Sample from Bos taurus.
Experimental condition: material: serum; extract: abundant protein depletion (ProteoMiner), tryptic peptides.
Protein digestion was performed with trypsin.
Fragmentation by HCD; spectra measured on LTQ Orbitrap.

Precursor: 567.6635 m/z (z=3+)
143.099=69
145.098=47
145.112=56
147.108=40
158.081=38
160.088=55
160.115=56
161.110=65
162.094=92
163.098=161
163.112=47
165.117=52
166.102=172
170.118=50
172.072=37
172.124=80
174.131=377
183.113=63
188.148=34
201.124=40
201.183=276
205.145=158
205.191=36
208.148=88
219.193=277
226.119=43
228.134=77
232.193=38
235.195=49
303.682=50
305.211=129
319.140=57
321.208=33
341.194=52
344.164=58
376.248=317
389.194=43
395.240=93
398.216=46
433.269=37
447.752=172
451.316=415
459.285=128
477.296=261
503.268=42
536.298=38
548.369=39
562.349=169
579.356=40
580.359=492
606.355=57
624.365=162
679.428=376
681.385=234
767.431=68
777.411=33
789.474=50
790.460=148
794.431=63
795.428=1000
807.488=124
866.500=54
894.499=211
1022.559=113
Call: [iTRAQ8plex]-ATFGNVQVEK[iTRAQ8plex]
Match confidence: firm, 99%
Precursor mass error: -1.9 ppm | Share of listed intensity explained: 59% | Backbone bonds with an ion: 9 of 9 | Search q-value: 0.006 | Taxon: Bos taurus | Specificity: one end was not made by the enzyme
Annotated peaks: 172.072 -> int. GN, 228.134 -> int. VQ, 305.211 -> cleaved tag, 319.140 -> int. FGN, 376.248 -> b1, 395.240 -> y4-H2O++, 451.316 -> y1, 459.285 -> b2-H2O, 477.296 -> b2, 562.349 -> y2-H2O, 580.359 -> y2, 606.355 -> b3-H2O, 624.365 -> b3, 679.428 -> y3, 681.385 -> b4, 767.431 -> a5, 777.411 -> b5-H2O, 789.474 -> y4-H2O, 790.460 -> y4-NH3, 795.428 -> b5, 807.488 -> y4, 866.500 -> a6, 894.499 -> b6, 1022.559 -> b7